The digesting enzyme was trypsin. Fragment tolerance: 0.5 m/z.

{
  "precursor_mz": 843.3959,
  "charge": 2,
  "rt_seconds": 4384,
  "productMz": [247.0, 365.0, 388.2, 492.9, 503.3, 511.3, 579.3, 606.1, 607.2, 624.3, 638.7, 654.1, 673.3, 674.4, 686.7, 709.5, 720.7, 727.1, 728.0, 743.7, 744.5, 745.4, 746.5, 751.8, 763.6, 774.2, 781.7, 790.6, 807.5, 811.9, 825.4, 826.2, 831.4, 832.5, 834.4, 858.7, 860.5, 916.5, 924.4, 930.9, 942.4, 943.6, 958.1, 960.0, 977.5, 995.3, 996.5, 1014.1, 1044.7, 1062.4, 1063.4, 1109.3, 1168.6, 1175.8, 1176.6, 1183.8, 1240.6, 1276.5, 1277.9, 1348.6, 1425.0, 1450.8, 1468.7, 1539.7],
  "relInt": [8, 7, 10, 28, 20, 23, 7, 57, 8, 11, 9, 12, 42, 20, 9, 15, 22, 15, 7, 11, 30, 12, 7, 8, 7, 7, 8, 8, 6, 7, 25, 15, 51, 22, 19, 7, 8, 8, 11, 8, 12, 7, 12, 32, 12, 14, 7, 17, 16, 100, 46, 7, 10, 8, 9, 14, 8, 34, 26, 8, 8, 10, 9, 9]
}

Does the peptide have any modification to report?
The answer is no.

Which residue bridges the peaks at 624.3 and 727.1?
Spacing 102.8 -> cysteine (C), residue mass 103.0.

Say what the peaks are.
247.0 -> b2, 388.2 -> y4, 503.3 -> y5, 511.3 -> b4, 579.3 -> y12-H2O++, 606.1 -> b5-H2O, 607.2 -> b5-H2O isotope, 624.3 -> b5, 638.7 -> y13++, 673.3 -> y7, 674.4 -> y7 isotope, 720.7 -> y14++, 727.1 -> b6, 728.0 -> b6 isotope, 744.5 -> y8, 745.4 -> y8 isotope, 831.4 -> y9, 832.5 -> y9 isotope, 834.4 -> precursor-H2O++, 924.4 -> b8-H2O, 942.4 -> b8, 943.6 -> b8 isotope, 995.3 -> b9-H2O, 1062.4 -> y11, 1063.4 -> y11 isotope, 1175.8 -> y12, 1276.5 -> y13, 1450.8 -> b14-H2O, 1468.7 -> b14, 1539.7 -> b15

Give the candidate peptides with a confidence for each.
DMYTICQSAGLDGLAK
Chance of being right: 0.99

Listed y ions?
y4, y5, y7, y8, y9, y11, y12, y13 and y14.

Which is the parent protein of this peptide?
Transcription elongation factor SPT6 (SUPT6H, Q7KZ85), residues 522 to 537.

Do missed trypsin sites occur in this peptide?
Missed sites: 0.

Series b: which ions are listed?
b2, b4, b5, b6, b8, b14 and b15.